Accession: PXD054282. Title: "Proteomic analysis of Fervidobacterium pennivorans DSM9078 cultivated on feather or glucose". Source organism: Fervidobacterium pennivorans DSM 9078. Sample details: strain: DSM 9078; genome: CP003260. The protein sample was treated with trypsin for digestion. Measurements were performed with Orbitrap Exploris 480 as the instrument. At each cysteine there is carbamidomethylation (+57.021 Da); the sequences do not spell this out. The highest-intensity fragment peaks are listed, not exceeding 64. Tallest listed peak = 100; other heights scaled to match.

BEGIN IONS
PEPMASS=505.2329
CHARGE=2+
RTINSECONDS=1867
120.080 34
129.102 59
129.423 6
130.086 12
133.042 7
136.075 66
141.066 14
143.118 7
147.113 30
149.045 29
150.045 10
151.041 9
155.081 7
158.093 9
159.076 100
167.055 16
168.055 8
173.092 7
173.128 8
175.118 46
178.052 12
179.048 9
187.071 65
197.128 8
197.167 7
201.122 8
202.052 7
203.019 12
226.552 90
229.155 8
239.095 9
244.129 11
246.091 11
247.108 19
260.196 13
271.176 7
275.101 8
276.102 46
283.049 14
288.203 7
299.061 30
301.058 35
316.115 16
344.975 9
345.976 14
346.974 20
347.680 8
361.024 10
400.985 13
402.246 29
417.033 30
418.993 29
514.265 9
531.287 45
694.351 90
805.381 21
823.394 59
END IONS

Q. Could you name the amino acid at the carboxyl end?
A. Arginine (R)

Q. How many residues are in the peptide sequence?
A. 8 amino acid residues.

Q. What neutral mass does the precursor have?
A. 1008.451 Da, the result of (m/z minus 1.00728) times 2.

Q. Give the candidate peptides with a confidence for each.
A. DAEYENLR
Conf.: 99%

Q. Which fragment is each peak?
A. y1 at 175.118; y2 at 288.203; y3 at 402.246; y4 at 531.287; y5 at 694.351; y5^2 at 347.680; y6 at 823.394; b2 at 187.071; b3 at 316.115; y1-17 at 158.093; y2-17 at 271.176; y4-17 at 514.265; y6-18 at 805.381; a2 at 159.076; imm Y at 136.075